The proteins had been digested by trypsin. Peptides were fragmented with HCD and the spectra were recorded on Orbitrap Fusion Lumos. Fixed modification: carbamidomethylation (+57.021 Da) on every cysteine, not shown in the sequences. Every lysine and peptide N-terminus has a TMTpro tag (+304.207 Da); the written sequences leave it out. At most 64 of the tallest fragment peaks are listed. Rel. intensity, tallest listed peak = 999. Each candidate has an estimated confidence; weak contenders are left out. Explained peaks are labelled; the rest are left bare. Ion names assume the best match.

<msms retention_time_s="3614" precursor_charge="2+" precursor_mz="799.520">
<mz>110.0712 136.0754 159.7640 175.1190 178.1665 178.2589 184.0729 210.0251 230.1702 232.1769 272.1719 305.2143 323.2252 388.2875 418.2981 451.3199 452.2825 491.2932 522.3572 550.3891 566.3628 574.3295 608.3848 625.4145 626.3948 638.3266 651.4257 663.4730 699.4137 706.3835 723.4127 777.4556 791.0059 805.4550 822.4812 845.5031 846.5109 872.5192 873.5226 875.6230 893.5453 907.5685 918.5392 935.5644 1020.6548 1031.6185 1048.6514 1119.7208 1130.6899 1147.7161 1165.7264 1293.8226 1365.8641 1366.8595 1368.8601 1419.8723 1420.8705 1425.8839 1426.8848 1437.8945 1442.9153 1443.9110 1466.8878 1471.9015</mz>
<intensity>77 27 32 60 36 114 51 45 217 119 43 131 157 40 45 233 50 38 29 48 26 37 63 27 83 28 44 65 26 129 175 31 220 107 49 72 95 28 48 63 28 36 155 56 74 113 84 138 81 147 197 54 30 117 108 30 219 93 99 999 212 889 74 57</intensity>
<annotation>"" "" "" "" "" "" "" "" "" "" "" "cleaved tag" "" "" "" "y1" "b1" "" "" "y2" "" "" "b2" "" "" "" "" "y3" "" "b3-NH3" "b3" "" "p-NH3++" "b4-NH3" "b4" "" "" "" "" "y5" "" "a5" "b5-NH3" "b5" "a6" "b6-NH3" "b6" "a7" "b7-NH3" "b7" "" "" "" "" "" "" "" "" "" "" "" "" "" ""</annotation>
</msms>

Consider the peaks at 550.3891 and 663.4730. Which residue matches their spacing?
For a gap of 113.0839, the match is leucine or isoleucine (L/I), with residue mass 113.0841.

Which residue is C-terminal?
It is lysine (K).

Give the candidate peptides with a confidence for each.
FRDVIIVK
Estimated probability: 99%

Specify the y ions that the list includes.
y1, y2, y3 and y5.

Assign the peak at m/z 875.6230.
The ion y5 gives the peak at m/z 875.6230; it corresponds to the last 5 residues (VIIVK), charge 1+.